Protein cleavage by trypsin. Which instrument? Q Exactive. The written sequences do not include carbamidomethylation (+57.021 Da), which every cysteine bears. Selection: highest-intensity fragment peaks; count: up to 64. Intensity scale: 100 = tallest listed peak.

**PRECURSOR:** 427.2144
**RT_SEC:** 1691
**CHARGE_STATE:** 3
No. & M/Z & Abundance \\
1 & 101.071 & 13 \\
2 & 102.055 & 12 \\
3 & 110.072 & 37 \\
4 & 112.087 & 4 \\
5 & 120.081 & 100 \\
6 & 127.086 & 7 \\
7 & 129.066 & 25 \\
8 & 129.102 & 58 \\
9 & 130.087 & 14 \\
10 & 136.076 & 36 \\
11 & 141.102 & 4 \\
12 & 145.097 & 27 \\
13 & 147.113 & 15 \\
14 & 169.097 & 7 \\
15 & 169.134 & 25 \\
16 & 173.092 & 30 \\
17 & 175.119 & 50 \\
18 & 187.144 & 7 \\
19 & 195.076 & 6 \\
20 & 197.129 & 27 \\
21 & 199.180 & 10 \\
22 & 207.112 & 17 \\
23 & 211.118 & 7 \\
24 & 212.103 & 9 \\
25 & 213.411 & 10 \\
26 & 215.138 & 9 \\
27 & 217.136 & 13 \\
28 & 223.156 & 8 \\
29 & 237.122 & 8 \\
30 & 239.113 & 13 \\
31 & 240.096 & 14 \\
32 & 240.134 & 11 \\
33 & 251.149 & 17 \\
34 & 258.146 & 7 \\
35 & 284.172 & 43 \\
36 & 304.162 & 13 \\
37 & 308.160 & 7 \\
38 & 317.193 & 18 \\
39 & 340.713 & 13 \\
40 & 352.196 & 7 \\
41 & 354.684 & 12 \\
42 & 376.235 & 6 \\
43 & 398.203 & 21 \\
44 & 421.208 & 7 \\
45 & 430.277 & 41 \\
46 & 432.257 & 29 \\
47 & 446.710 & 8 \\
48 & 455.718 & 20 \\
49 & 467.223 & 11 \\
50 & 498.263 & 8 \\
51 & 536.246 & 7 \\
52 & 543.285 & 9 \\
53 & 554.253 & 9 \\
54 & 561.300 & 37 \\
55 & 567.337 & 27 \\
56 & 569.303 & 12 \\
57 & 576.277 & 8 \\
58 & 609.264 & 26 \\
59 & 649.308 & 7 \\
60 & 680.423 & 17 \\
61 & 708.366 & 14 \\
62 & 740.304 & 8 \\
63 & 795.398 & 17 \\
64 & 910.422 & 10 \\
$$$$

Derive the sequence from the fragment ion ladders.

In neutral form, the 3+ precursor at m/z 427.2144 has a mass of 1278.621 Da.

Beginning at water plus a proton (19.018), read the y ions from the C-terminus:
y1 175.119: +156.101 = R
y2 304.162: +129.043 = E
y3 432.257: +128.095 = K
y4 561.300: +129.043 = E
y5 708.366: +147.066 = F
y6 795.398: +87.032 = S
y7 910.422: +115.024 = D
From the final y ion to the full peptide (MH+): 369.21 = a stretch of undetermined residues

Reading, N- to C-terminus: <369.21>DSFEKER (unresolved stretches are given as masses).

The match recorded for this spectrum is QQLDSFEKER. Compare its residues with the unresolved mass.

369.21: QQL, 369.201 by calculation
The peptide's calculated mass is 1278.620 Da.

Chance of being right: 99%
Marked peaks: a1 (101.07), imm. E (102.06), imm. R-NH3 (112.09), imm. F (120.08), y1 (175.12), b2-H2O (239.11), b2-NH3 (240.10), y2 (304.16), b3-H2O (352.20), y5++ (354.68), y6++ (398.20), prec-H2O+++ (421.21), y3 (432.26), y7-H2O++ (446.71), y7++ (455.72), b4-H2O (467.22), y4-H2O (543.29), b5-H2O (554.25), y4 (561.30), y5 (708.37), y6 (795.40), y7 (910.42)